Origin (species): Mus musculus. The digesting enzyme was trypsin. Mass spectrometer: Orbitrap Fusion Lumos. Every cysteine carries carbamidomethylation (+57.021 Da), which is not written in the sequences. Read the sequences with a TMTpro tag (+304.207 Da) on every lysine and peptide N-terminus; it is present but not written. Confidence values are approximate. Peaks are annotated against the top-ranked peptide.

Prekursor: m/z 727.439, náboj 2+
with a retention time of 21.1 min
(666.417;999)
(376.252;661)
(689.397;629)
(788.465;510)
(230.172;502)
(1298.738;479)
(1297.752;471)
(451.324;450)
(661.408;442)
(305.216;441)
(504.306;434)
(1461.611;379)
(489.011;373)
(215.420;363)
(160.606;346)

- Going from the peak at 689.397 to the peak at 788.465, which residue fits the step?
  The difference is 99.068, which corresponds to valine (V), residue mass 99.068.

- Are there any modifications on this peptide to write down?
  None to report.

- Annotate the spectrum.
  305.216 -> tag ion, 376.252 -> b1, 451.324 -> y1, 666.417 -> y3, 689.397 -> b4, 788.465 -> b5

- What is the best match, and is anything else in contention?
  AQGQVSQK
Probability correct: 99%

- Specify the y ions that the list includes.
  y1 and y3.